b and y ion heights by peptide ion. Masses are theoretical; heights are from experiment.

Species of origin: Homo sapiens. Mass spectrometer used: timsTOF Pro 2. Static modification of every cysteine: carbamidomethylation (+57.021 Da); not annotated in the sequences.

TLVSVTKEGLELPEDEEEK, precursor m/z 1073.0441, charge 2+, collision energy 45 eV
[215.139,938] = b2
[401.239,789] = b4
[405.198,999] = y3
[534.241,946] = y4
[601.356,762] = b6
[875.363,789] = y7
[915.515,79] = b9
[988.447,333] = y8
[1230.574,500] = y10
[1270.725,386] = b12
[1416.638,535] = y12

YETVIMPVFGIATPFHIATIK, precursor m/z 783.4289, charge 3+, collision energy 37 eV
[260.197,187] = y2
[293.113,220] = b2
[361.245,182] = y3
[394.161,450] = b3
[432.282,189] = y4
[463.777,244] = y8²⁺
[493.229,323] = b4
[514.300,251] = y9²⁺
[545.366,151] = y5
[606.313,137] = b5
[634.872,223] = y12²⁺
[682.425,213] = y6
[708.406,132] = y13²⁺
[737.354,185] = b6
[757.940,338] = y14²⁺
[806.466,999] = y15²⁺
[834.407,199] = b7
[871.987,450] = y16²⁺
[926.546,338] = y8
[928.529,345] = y17²⁺
[933.475,165] = b8
[978.063,338] = y18²⁺
[1027.594,158] = y9
[1028.587,345] = y19²⁺
[1080.543,350] = b9
[1098.631,194] = y10
[1137.565,146] = b10
[1211.715,251] = y11
[1250.649,141] = b11
[1268.736,256] = y12
[1415.805,65] = y13
[1514.873,141] = y14
[1611.926,103] = y15

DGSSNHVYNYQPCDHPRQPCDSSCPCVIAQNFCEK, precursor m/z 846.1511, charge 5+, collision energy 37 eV
[413.182,235] = y6²⁺
[436.186,305] = y3
[448.700,286] = y7²⁺
[505.242,338] = y8²⁺
[583.254,359] = y4
[598.222,267] = b6
[633.263,338] = b11²⁺
[683.318,597] = y11²⁺
[697.290,330] = b7
[697.297,140] = y5
[825.356,257] = y6
[860.353,165] = b8
[896.393,999] = y7
[1009.477,327] = y8
[1108.546,162] = y9
[1265.518,116] = b11

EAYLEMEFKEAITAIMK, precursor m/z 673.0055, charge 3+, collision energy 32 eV
[278.153,618] = y2
[338.707,662] = y6²⁺
[364.150,354] = b3
[502.794,735] = y9²⁺
[563.322,517] = y5
[576.328,915] = y10²⁺
[640.850,713] = y11²⁺
[676.406,270] = y6
[706.370,999] = y12²⁺
[770.891,51] = y13²⁺
[827.433,724] = y14²⁺
[908.965,589] = y15²⁺
[944.483,881] = y16²⁺
[1004.581,432] = y9
[1151.649,404] = y10

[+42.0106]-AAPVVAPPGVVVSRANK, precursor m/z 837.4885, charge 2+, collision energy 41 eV
[261.156,336] = y2
[282.145,999] = b3
[381.213,599] = b4
[480.282,989] = b5
[551.319,419] = b6
[674.394,224] = y6
[745.424,570] = b8
[773.463,297] = y7
[1026.605,482] = y10
[1123.658,531] = y11
[1194.695,463] = y12
[1293.764,507] = y13
[1392.832,302] = y14

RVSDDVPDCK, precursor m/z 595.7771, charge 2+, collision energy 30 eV
[307.143,999] = y2
[422.170,340] = y3
[458.236,544] = b4
[519.223,264] = y4
[573.263,264] = b5
[618.292,344] = y5
[672.331,302] = b6
[884.411,327] = b8
[935.378,234] = y8
[1034.446,196] = y9
[1044.442,145] = b9

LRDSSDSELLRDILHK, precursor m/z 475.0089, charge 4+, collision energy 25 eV
[385.219,758] = b3
[397.256,362] = y3
[447.780,469] = y7²⁺
[472.251,939] = b4
[504.322,557] = y8²⁺
[510.340,731] = y4
[559.283,617] = b5
[568.843,986] = y9²⁺
[612.359,852] = y10²⁺
[669.872,919] = y11²⁺
[674.310,999] = b6
[713.388,60] = y12²⁺
[761.342,483] = b7
[890.385,597] = b8

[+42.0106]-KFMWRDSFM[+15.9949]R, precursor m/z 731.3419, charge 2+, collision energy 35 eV
[469.223,456] = y3
[556.255,999] = y4
[635.301,486] = b4
[671.282,193] = y5
[906.429,188] = b6
[993.461,543] = b7
[1013.462,473] = y7
[1144.503,276] = y8

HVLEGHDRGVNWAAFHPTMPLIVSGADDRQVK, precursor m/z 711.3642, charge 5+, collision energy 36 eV
[237.135,511] = b2
[323.188,246] = y5²⁺
[350.219,180] = b3
[416.220,642] = y7²⁺
[444.730,651] = y8²⁺
[472.738,686] = b8²⁺
[479.261,374] = b4
[488.246,929] = y9²⁺
[530.341,352] = y4
[537.781,444] = y10²⁺
[594.323,541] = y11²⁺
[645.368,524] = y5
[673.342,220] = b6
[699.391,647] = y13²⁺
[700.845,480] = b12²⁺
[736.363,453] = b13²⁺
[760.395,374] = y6
[764.911,264] = y14²⁺
[771.882,555] = b14²⁺
[788.369,436] = b7
[815.435,475] = y15²⁺
[831.432,282] = y7
[845.416,629] = b15²⁺
[863.961,664] = y16²⁺
[888.453,286] = y8
[913.945,999] = b16²⁺
[932.491,546] = y17²⁺
[944.470,317] = b8
[975.485,524] = y9
[1006.025,343] = y18²⁺
[1012.996,440] = b18²⁺
[1041.544,348] = y19²⁺
[1074.554,255] = y10
[1078.516,422] = b19²⁺
[1100.560,269] = b10
[1183.584,449] = b21²⁺
[1187.638,374] = y11
[1214.603,224] = b11
[1227.123,414] = y22²⁺
[1240.126,101] = b22²⁺
[1397.775,282] = y13
[1454.719,321] = b27²⁺
[1542.756,84] = b14

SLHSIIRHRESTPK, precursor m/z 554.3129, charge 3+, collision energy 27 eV
[338.182,999] = b3
[618.862,799] = y10²⁺
[662.378,968] = y11²⁺
[709.387,692] = b12²⁺
[730.908,707] = y12²⁺
[807.484,715] = b7

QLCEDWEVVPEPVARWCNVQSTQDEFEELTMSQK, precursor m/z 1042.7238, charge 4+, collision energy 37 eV
[242.150,718] = b2
[362.203,458] = y3
[402.181,441] = b3
[493.244,408] = y4
[531.223,315] = b4
[556.768,547] = y9²⁺
[594.292,530] = y5
[621.290,55] = y10²⁺
[707.376,568] = y6
[742.832,668] = y12²⁺
[832.329,431] = b6
[836.418,414] = y7
[836.872,999] = y14²⁺
[900.901,734] = y15²⁺
[950.436,596] = y16²⁺
[961.372,602] = b7
[965.461,911] = y8
[1007.457,381] = y17²⁺
[1060.440,690] = b8
[1077.990,657] = b17²⁺
[1112.529,359] = y9
[1159.509,105] = b9
[1241.572,773] = y10
[1248.575,414] = b20²⁺
[1294.081,386] = y21²⁺
[1342.615,50] = b22²⁺
[1343.615,326] = y22²⁺
[1356.599,337] = y11
[1406.645,348] = b23²⁺
[1482.657,403] = b12
[1484.657,50] = y12
[1505.189,425] = y25²⁺
[1528.679,132] = b25²⁺
[1666.735,337] = b27²⁺